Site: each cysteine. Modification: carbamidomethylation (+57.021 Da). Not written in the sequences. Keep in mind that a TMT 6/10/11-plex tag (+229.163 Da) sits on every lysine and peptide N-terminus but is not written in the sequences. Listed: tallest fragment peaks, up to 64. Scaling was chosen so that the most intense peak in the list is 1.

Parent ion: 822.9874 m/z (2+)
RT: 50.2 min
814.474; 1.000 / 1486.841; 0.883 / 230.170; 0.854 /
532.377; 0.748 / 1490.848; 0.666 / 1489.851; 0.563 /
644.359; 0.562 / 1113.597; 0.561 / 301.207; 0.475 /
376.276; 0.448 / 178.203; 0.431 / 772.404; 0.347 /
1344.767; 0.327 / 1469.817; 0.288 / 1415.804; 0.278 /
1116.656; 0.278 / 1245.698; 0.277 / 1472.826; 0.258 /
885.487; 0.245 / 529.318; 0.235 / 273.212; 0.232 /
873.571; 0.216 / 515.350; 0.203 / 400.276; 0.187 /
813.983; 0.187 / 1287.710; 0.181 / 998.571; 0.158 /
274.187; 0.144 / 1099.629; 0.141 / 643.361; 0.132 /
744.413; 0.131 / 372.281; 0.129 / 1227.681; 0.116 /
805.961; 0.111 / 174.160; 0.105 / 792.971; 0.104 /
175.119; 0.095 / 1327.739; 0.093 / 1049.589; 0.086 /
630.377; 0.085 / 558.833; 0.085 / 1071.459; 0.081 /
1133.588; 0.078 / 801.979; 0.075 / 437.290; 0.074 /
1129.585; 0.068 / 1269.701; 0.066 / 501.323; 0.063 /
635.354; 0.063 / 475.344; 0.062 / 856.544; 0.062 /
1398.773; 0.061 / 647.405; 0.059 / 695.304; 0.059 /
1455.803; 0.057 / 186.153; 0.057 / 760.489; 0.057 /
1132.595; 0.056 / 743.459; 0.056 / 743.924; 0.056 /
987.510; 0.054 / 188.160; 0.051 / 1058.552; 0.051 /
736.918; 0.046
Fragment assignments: precursor-NH3^2 at 814.474; whole tag at 230.170; y2 at 532.377; b8 at 1113.597; b1 at 301.207; y1 at 376.276; b5 at 772.404; y9 at 1344.767; y7 at 1116.656; y8 at 1245.698; b6 at 885.487; b3 at 529.318; a1 at 273.212; y5 at 873.571; y2-NH3 at 515.350; b2 at 400.276; precursor-H2O^2 at 813.983; b7 at 998.571; y7-NH3 at 1099.629; b4 at 643.361; a5 at 744.413; a2 at 372.281; y8-H2O at 1227.681; y9-NH3 at 1327.739; y3-NH3 at 630.377; y7^2 at 558.833; y5^2 at 437.290; b9 at 1269.701; a3 at 501.323; b9^2 at 635.354; y5-NH3 at 856.544; y3 at 647.405; y4 at 760.489; y4-NH3 at 743.459
Best candidate: AVENELLDRK, 99%
PTMs: only the fixed ones | Theoretical neutral mass: 1643.9612 Da | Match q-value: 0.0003 | Measured neutral mass: 1643.960 Da

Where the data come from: Taxon: Mus musculus. Conditions of this sample: run type: fraction series; material: liver; genotype: Hlcs floxed; time: 24 h fasted; tmt mix: eGFP-injected control and iCre-injected Hlcs liver knockout; fraction: 14. For digestion, trypsin was used. Note that the data were acquired on Orbitrap Fusion Lumos with HCD fragmentation.